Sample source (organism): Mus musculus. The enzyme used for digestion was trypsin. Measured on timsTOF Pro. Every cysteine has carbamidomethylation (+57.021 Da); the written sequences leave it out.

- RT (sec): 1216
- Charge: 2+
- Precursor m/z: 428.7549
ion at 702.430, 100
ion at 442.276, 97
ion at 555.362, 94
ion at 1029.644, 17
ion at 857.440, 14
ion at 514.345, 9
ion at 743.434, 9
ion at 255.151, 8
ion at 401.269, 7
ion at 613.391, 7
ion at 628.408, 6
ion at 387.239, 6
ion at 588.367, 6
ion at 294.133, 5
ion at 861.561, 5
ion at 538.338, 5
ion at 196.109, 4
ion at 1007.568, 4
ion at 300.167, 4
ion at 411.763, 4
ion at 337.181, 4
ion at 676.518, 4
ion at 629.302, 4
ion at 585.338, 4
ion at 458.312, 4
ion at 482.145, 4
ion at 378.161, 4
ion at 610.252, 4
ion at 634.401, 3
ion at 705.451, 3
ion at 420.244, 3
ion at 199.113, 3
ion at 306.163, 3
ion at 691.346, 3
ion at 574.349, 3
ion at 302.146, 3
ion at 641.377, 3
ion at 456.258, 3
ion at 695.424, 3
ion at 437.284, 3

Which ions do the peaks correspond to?
y4 (442.276); y5 (555.362); y6 (702.430); b3 (302.146); b6 (585.338); y5-NH3 (538.338); precursor-NH3++ (420.244)

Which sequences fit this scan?
#1 GPFLGLPR (99%)

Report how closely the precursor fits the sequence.
Error -1.7 ppm vs. calculated m/z 428.7556.

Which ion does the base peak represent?
That's y6 at m/z 702.430, in other words the last 6 residues (FLGLPR), charge 1+.

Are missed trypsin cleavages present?
Count: 0.

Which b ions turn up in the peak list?
b3 and b6.